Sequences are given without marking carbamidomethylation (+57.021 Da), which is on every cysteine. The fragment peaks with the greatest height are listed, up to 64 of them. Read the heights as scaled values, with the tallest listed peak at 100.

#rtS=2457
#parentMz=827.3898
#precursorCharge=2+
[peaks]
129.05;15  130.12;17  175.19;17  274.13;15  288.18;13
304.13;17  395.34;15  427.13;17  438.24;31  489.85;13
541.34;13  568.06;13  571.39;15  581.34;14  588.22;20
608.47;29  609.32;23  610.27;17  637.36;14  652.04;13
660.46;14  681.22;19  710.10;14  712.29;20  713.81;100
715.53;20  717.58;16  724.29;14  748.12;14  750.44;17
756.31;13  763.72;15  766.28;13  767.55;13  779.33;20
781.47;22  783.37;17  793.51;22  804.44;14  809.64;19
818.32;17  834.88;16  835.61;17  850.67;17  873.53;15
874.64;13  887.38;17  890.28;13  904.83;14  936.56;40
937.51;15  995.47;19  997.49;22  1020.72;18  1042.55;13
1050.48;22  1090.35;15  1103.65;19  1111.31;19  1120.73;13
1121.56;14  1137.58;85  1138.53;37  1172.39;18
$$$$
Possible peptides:
#1 GESSGVSNGELEFSVR (0.90)
Precursor mass error: +0.5 ppm; Neutral mass: 1652.765 Da
Marked peaks:
1137.58,y_10
936.56,y_8
1138.53,y_10 13C
1050.48,y_9
750.44,y_6
175.19,y_1
887.38,b_10-NH3
818.32,prec-H2O++
274.13,b_3 or y_2
937.51,y_8 13C
637.36,y_5

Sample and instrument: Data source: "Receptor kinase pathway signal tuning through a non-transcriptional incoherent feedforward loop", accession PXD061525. Material from Arabidopsis thaliana was analysed. Recorded for this sample: treatment: CLE45 peptide; material: roots; dose: 20 nM; time: 3 h treatment; extract: anti-GFP immunoprecipitate, gel lane 15-250 kDa. Enzymatic digestion was performed using trypsin. Instrument used: Orbitrap Fusion. Fragment tolerance: 0.5 m/z.